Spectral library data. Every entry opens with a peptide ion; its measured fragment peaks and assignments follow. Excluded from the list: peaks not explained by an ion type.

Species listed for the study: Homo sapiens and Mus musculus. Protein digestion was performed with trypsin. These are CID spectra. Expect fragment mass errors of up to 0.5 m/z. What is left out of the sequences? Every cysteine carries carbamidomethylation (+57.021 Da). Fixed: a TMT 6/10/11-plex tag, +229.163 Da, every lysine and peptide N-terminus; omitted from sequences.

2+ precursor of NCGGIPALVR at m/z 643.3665
(315.93 64) [a(1)]|(344.28 223) [b(1)]|(458.31 38) [y(4)]|(476.20 80) [a(2)]|(504.28 136) [b(2)]|(538.20 127) [y(5)-NH3]|(555.22 523) [y(5)]|(556.14 44) [y(5) 13C]
(561.18 48) [b(3)]|(618.26 319) [b(4)]|(634.62 999) [precursor-H2O^2]|(731.21 913) [b(5)]|(782.22 268) [y(8)]|(783.11 69) [y(8) 13C]|(899.24 312) [b(7)]|(900.29 87) [b(7) 13C]
(942.44 309) [y(9)]|(943.47 90) [y(9) 13C]|(1012.31 322) [b(8)]|(1013.30 212) [b(8) 13C]|(1111.36 429) [b(9)]|(1112.45 174) [b(9) 13C]
Confidence: 99%

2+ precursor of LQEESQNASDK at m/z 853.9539
(315.11 103) [a(1)]|(343.15 208) [b(1)]|(376.21 999) [y(1)]|(578.31 168) [y(3)]|(600.21 343) [b(3)]|(601.14 159) [b(3) 13C]|(649.36 103) [y(4)]|(729.24 316) [b(4)]
(730.20 162) [b(4) 13C]|(763.32 166) [y(5)]|(944.35 127) [b(6)]|(961.36 105) [y(7)-NH3]|(978.44 234) [y(7)]|(1058.50 104) [b(7)]|(1090.48 122) [y(8)-NH3]|(1107.46 366) [y(8)]
(1108.39 174) [y(8) 13C]
Confidence: 99%